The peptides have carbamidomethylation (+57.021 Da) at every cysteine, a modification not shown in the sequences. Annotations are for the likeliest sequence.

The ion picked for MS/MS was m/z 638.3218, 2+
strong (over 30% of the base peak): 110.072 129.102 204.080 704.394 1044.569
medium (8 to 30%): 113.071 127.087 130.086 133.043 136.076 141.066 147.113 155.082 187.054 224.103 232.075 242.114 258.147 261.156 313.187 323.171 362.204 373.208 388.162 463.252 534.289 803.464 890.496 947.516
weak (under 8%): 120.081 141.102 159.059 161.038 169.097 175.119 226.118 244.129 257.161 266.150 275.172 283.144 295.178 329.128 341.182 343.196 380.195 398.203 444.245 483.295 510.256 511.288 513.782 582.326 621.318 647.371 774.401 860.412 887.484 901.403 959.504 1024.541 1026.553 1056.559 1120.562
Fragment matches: 147.113 = y1 +K, 261.156 = y2 +N, 362.204 = y3 +T, 463.252 = y4 +T, 534.289 = y5 +A, 647.371 = y6 +I, 704.394 = y7 +G, 803.464 = y8 +V, 890.496 = y9 +S, 947.516 = y10 +G, 1044.569 = y11 +P, 232.075 = b2 +CA, 329.128 = b3 +P, 129.102 = y1-H2O, 130.086 = y1-NH3, 244.129 = y2-NH3, 1026.553 = y11-H2O, 513.782 = y11-H2O++, 133.043 = a1, 204.080 = a2, 127.087 = internal PG-CO, 141.102 = internal AP-CO, 155.082 = internal PG, 169.097 = internal AP, 224.103 = internal PGS-H2O, 226.118 = internal APG, 242.114 = internal PGS, 341.182 = internal PGSV, 343.196 = internal GIAT, 398.203 = internal PGSVG, 511.288 = internal PGSVGI
Possible identities:
* CAPGSVGIATTNK | secure, 99%
Formula: C52H90N16O19S
Monoisotopic mass: 1274.6289 Da
Error: +0.1 ppm
Intensity explained: 66%
Backbone bonds with an ion: 11 of 12
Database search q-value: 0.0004
Observed mass: 1274.629 Da
Order not fixed by the main ion series: C1-A2

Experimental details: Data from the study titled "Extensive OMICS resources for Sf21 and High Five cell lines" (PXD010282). The study covers Spodoptera frugiperda and Trichoplusia ni. The sample: strain: Sf21; material: cells; extract: tryptic peptides, high pH reversed-phase prefractionated; method: MaxQuant Andromeda peak list, HCD FTMS. Protein cleavage by trypsin. Charge deconvolution was applied to those fragments whose charge was readable.